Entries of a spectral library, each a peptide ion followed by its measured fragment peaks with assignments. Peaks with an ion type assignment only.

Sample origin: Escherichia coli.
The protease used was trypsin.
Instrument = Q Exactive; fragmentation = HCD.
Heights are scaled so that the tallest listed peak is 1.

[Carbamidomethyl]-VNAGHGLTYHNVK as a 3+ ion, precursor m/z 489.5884
110.071 0.492 imm(H)
129.102 1.000 a1
130.086 0.049 y1-NH3
136.076 0.035 imm(Y)
147.113 0.085 y1
167.093 0.050 internal GH-CO
186.123 0.087 internal NV-CO
195.087 0.077 internal GH
214.118 0.057 internal NV
246.181 0.027 y2
252.109 0.047 internal HN
271.139 0.037 b2
343.198 0.027 y3-NH3
360.223 0.046 y3
497.281 0.048 y4
534.782 0.050 y9^2+
598.811 0.027 y11^2+
647.320 0.029 y12-NH3^2+
655.831 0.038 y12^2+
660.344 0.025 y5
761.393 0.040 y6
931.497 0.074 y8
Chance of being right: 0.90

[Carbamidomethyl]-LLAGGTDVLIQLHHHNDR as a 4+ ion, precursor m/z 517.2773
143.118 1.000 a1
171.113 0.142 b1
175.119 0.417 y1
242.150 0.185 internal IQ
251.150 0.099 internal LH
256.201 0.688 a2
275.124 0.094 internal HH
284.196 0.247 b2
339.657 0.106 y5^2+
355.234 0.233 b3
404.188 0.122 y3
408.186 0.154 y6^2+
464.727 0.089 y7^2+
519.753 0.126 y8-H2O^2+
520.246 0.249 y8-NH3^2+
528.755 0.086 y8^2+
541.247 0.416 y4
585.298 0.303 y9^2+
641.841 0.291 y10^2+
678.302 0.459 y5
685.351 0.147 b7
815.363 0.299 y6
928.446 0.145 y7
1056.510 0.103 y8
Chance of being right: 0.90